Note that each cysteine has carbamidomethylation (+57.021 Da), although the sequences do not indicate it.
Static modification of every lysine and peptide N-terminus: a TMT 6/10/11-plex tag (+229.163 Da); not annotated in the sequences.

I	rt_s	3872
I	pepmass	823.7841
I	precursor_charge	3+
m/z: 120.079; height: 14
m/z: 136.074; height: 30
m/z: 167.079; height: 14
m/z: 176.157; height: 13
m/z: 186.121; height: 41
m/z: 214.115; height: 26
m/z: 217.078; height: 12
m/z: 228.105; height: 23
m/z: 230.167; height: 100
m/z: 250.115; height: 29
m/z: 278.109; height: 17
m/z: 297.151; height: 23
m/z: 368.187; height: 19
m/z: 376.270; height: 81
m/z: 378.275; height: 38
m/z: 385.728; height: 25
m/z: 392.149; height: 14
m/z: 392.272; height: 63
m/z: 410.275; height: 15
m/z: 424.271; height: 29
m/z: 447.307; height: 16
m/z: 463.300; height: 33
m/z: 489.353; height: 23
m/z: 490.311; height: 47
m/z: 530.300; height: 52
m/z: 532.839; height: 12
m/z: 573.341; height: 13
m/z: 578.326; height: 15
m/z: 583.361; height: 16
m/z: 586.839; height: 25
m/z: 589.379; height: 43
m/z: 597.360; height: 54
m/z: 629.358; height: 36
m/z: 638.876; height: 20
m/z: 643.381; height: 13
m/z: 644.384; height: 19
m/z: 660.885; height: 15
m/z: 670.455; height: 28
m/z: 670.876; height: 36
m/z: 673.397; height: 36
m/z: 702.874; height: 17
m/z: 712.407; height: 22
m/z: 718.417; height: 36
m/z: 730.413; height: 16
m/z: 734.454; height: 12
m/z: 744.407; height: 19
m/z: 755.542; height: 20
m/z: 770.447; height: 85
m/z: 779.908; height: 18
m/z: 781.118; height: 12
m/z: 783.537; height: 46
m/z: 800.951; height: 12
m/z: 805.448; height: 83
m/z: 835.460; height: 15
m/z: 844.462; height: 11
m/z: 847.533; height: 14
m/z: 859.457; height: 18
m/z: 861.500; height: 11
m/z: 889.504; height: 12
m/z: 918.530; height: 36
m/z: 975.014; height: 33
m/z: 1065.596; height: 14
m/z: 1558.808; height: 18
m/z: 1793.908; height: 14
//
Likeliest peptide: M[Oxidation]KIPPSEM[Oxidation]FLSEVNK
P(correct): 0.99
Elemental formula: C102[13C]12H188N21[15N]3O31S2; Calculated mass: 2468.3627 Da; Error: -13.1 ppm; Share of listed intensity explained: 37%; Bond coverage: 10 of 14; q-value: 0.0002; Source protein: Cysteine--tRNA ligase, cytoplasmic (Cars1, Q9ER72); Residues: 766-780; Stretches of unproven order: M1-K2, P4-E7
Assigned peaks: immonium F 120.079; tag ion 230.167; y1 376.270; b3²⁺ 424.271; y2 490.311; y3 589.379; b7²⁺ 629.358; b2-CH4SO 670.455; b8²⁺ 702.874; y4 718.417; b2 734.454; b3-CH4SO 783.537; y5 805.448; b3 847.533; y6 918.530; y7 1065.596; y12-CH4SO 1558.808

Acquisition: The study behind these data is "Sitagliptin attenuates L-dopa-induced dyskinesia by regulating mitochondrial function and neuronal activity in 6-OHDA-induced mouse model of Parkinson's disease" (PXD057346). Sample from Mus musculus. Conditions of this sample: run type: fraction series; material: striatum; mixed conditions: vehicle + L-dopa and sitagliptin + L-dopa; fraction: fraction 09. Digestion: trypsin. Spectra from Orbitrap Exploris 240, fragmentation method HCD.